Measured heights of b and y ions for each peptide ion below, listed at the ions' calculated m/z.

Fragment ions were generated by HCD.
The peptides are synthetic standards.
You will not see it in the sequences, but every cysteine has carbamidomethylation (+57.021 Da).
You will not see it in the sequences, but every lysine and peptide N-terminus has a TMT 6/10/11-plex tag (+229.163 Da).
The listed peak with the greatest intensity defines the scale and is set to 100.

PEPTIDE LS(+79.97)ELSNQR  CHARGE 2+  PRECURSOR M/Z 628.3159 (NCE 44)
175.119	100	y1
303.178	23	y2
343.254	49	b1
417.220	15	y3
504.252	23	y4
617.337	43	y5
639.295	4	b3
746.379	11	y6

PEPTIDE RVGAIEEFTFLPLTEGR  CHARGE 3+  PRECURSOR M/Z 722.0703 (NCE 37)
175.119	11	y1
193.639	2	b1(2+)
232.140	26	y2
271.684	2	b3(2+)
307.203	6	b4(2+)
336.687	7	y6(2+)
361.183	5	y3
363.745	5	b5(2+)
386.271	4	b1
428.266	28	b6(2+)
462.231	18	y4
492.787	58	b7(2+)
542.361	2	b3
566.322	29	b8(2+)
575.315	15	y5
613.398	5	b4
616.845	25	b9(2+)
655.343	11	y11(2+)
672.367	100	y6
690.380	9	b10(2+)
726.482	4	b5
746.922	3	b11(2+)
785.452	20	y7
855.525	13	b6
932.520	20	y8
984.568	23	b7
1033.568	15	y9
1131.636	5	b8
1180.636	6	y10
1232.684	6	b9
1309.679	3	y11
1379.752	4	b10
1438.721	1	y12
1492.836	1	b11

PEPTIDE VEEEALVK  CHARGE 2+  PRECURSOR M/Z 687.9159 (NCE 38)
329.239	57	b1
330.236	4	y4(2+)
376.276	100	y1
458.281	45	b2
459.279	5	y6(2+)
475.344	48	y2
587.324	34	b3
588.428	29	y3
659.465	32	y4
716.366	55	b4
787.404	65	b5
788.508	12	y5
900.488	53	b6
917.551	15	y6
999.556	26	b7
1046.593	21	y7

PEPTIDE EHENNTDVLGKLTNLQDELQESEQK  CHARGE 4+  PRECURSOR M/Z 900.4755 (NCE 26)
252.671	4	y2(2+)
317.192	2	y3(2+)
359.213	1	b1
360.708	7	y4(2+)
370.182	2	b4(2+)
376.276	64	y1
425.229	7	y5(2+)
427.204	7	b5(2+)
477.728	6	b6(2+)
489.259	20	y6(2+)
496.272	2	b2
504.334	88	y2
535.241	43	b7(2+)
545.801	10	y7(2+)
565.974	6	b11(3+)
584.775	47	b8(2+)
603.668	6	b12(3+)
610.322	2	y8(2+)
625.314	3	b3
633.377	46	y3
637.351	7	b13(3+)
641.317	22	b9(2+)
667.836	1	y9(2+)
669.828	4	b10(2+)
675.365	6	b14(3+)
713.060	18	b15(3+)
720.409	100	y4
731.865	2	y10(2+)
755.746	14	b16(3+)
788.407	7	y11(2+)
794.089	22	b17(3+)
837.103	97	b18(3+)
848.457	28	b11(2+)
849.452	78	y5
853.400	1	b5
874.797	42	b19(3+)
904.999	32	b12(2+)
917.484	52	b20(3+)
955.523	31	b13(2+)
960.498	76	b21(3+)
977.510	37	y6
989.508	14	b22(3+)
1012.544	17	b14(2+)
1032.523	13	b23(3+)
1069.086	23	b15(2+)
1075.209	9	b24(3+)
1090.594	7	y7
1133.116	16	b16(2+)
1159.634	7	y16(2+)
1168.543	2	b8
1190.629	11	b17(2+)
1216.176	2	y17(2+)
1219.637	2	y8
1255.150	18	b18(2+)
1265.710	1	y18(2+)
1281.627	2	b9
1311.692	23	b19(2+)
1334.664	3	y9
1375.722	7	b20(2+)
1440.243	2	b21(2+)

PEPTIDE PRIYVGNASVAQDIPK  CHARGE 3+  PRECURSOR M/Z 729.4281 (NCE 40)
237.168	6	y2(2+)
242.166	1	b2(2+)
376.276	30	y1
380.239	2	b4(2+)
458.284	4	b6(2+)
473.328	100	y2
483.324	2	b2
515.306	33	b7(2+)
550.824	20	b8(2+)
586.413	11	y3
594.340	27	b9(2+)
596.408	1	b3
643.875	5	b10(2+)
679.393	3	b11(2+)
701.440	6	y4
743.422	2	b12(2+)
759.471	2	b4
800.936	3	b13(2+)
829.498	3	y5
858.540	1	b5
900.535	3	y6
915.561	3	b6
1029.604	6	b7
1100.641	2	b8
1187.673	5	b9
1286.742	1	b10

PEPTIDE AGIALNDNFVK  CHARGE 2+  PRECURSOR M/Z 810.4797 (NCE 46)
301.207	44	b1
358.229	100	b2
376.276	46	y1
471.313	74	b3
475.344	16	y2
542.350	63	b4
622.413	7	y3
655.434	14	b5
736.456	7	y4
769.477	6	b6
851.482	2	y5
884.504	16	b7
965.525	1	y6
998.547	8	b8

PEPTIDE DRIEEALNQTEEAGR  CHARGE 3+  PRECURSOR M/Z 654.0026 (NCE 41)
175.119	60	y1
232.140	25	y2
251.153	36	b2(2+)
303.178	89	y3
307.695	5	b3(2+)
345.197	21	b1
372.216	45	b4(2+)
432.220	67	y4
436.737	100	b5(2+)
472.256	85	b6(2+)
501.298	10	b2
528.798	48	b7(2+)
561.263	47	y5
585.819	67	b8(2+)
614.382	4	b3
649.849	40	b9(2+)
662.310	71	y6
700.373	8	b10(2+)
743.425	10	b4
764.894	13	b11(2+)
790.369	26	y7
808.405	9	y14(2+)
829.415	6	b12(2+)
872.468	35	b5
904.412	44	y8
943.505	23	b6
1017.496	13	y9
1056.589	11	b7
1088.533	8	y10
1170.632	15	b8
1217.576	5	y11

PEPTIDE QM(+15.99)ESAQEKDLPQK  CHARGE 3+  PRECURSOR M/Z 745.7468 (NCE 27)
301.197	3	y3(2+)
358.229	9	b1
376.276	9	y1
504.334	4	y2
593.882	27	y6(2+)
601.387	59	y3
634.307	8	b3
658.403	8	y7(2+)
703.871	10	b8(2+)
714.471	60	y4
757.951	5	y9(2+)
761.385	100	b9(2+)
801.467	16	y10(2+)
817.927	58	b10(2+)
829.498	9	y5
865.988	9	y11(2+)
930.482	6	b12(2+)
939.506	12	y12(2+)
1049.477	8	b7

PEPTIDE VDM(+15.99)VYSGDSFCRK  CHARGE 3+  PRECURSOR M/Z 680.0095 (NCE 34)
266.692	2	y2(2+)
329.239	10	b1
346.707	2	y3(2+)
376.276	13	y1
420.242	3	y4(2+)
444.266	24	b2
463.758	100	y5(2+)
521.271	2	y6(2+)
549.782	6	y7(2+)
591.301	4	b3
593.298	4	y8(2+)
674.829	6	y9(2+)
690.369	6	b4
724.364	5	y10(2+)
797.881	4	y11(2+)
853.433	1	b5
855.395	3	y12(2+)
926.508	2	y5
1112.513	5	b8
1185.588	2	y8
1348.652	1	y9